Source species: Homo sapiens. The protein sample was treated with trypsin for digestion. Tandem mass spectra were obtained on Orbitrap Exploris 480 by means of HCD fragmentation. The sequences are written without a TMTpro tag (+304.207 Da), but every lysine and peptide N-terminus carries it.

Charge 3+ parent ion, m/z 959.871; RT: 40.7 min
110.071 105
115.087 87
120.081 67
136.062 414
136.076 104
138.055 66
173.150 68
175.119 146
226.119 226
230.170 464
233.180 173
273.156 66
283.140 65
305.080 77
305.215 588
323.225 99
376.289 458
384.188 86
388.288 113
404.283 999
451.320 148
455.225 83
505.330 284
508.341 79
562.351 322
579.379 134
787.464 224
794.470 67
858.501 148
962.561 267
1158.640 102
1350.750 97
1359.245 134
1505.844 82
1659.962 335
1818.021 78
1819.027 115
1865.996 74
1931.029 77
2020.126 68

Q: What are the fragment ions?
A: 226.119 -> int(PQ), 283.140 -> int(GPQ), 305.215 -> intact tag, 376.289 -> a1, 384.188 -> int(TGPQ), 404.283 -> b1, 451.320 -> y1, 455.225 -> int(PASQA), 505.330 -> b2, 508.341 -> y2, 562.351 -> b3, 579.379 -> y3, 787.464 -> b5, 794.470 -> y5, 858.501 -> b6, 962.561 -> y7, 1158.640 -> y20 2+, 1350.750 -> y10, 1659.962 -> y13, 1818.021 -> y15, 1819.027 -> y15 M+1, 2020.126 -> y17

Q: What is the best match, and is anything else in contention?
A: VTGPQATTGTPLVTMRPASQAGK
Confidence: 99%

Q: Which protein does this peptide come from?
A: Host cell factor 1 (HCFC1, P51610), residues 489 to 511.

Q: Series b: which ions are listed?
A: b1, b2, b3, b5 and b6.

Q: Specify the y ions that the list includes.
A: y1, y2, y3, y5, y7, y10, y13, y15, y17 and y20.

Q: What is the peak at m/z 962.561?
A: What appears at m/z 962.561 is y7, namely the last 7 residues (PASQAGK), charge 1+.